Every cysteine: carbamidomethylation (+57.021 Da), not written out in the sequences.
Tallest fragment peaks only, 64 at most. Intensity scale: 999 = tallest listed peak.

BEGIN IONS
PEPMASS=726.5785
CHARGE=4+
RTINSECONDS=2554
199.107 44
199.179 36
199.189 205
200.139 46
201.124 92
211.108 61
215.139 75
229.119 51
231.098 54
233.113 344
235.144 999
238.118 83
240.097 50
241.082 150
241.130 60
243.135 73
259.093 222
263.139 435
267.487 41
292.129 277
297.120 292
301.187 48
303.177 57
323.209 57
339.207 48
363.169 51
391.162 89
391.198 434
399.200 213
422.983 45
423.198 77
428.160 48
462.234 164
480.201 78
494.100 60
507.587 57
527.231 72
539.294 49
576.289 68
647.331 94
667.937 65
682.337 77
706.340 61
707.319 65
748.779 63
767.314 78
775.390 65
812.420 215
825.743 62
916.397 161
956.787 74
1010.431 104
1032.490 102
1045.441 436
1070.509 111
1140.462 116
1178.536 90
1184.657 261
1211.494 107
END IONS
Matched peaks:
m/z 235.144: a2
m/z 263.139: b2
m/z 391.198: b3
m/z 233.113: y2
m/z 462.234: b4
m/z 480.201: internal PGGMH
m/z 707.319: b7
m/z 363.169: internal YQA
Best hit: VYQAGGMPGGMHEASGAGGGSGKGPTIEEVD - 60%; else something unlisted - 40%

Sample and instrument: Taxonomy: Schistosoma mansoni. Conditions of this sample: material: esophageal fragment; time: adult, 45 days after mouse infection. Proteins were proteolysed with trypsin.